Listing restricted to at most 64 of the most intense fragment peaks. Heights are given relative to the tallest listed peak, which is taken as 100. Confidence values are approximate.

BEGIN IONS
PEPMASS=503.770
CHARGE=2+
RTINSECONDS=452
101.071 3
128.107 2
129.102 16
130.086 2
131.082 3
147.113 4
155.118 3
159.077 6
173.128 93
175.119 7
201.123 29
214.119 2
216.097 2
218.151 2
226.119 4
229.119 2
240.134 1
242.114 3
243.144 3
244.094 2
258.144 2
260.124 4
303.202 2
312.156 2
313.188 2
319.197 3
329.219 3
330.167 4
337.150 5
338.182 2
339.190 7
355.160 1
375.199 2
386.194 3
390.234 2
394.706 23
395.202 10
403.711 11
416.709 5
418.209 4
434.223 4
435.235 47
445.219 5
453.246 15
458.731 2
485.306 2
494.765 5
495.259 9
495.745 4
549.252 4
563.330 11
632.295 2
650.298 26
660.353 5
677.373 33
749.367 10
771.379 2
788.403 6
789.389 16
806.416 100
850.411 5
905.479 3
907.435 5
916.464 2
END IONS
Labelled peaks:
175.119  y1 +R
338.182  y2 +Y
435.235  y3 +P
563.330  y4 +K
677.373  y5 +N
339.190  y5 2+
806.416  y6 +E
403.711  y6 2+
905.479  y7 +V
453.246  y7 2+
201.123  b2 +TV
330.167  b3 +E
416.709  b7 2+
418.209  y3-NH3
788.403  y6-H2O
789.389  y6-NH3
394.706  y6-H2O 2+
395.202  y6-NH3 2+
312.156  b3-H2O
173.128  a2
494.765  precursor-H2O 2+
495.259  precursor-NH3 2+
216.097  internal EN-CO
229.119  internal VE
243.144  internal NK
244.094  internal EN
Potential peptides:
* TVENKPYR	almost certain, 99%
Elemental formula: C44H71N13O14
Share of listed intensity explained: 74%
Bonds covered: 7 of 7
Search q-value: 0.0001
From protein: beta-N-acetylhexosaminidase (Amuc_1032, B2UQX3)
Species: Akkermansia muciniphila
Likely interfering peptide: TGTVTDDTAK (2+), giving y1 147.113, b2 159.077, y2 218.151, b3 260.124, y3 319.197, y4 434.223, y5 549.252, y6 650.298, y7 749.367, y8 850.411, y9 907.435

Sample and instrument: This sample is of Akkermansia muciniphila ATCC BAA-835 origin. The sample: strain: MucT (ATCC BAA-835); material: cells; medium: basal medium; treatment: vehicle control; time: 21 h. Digest: trypsin. Acquisition details: instrument Orbitrap Exploris 480, fragmentation HCD.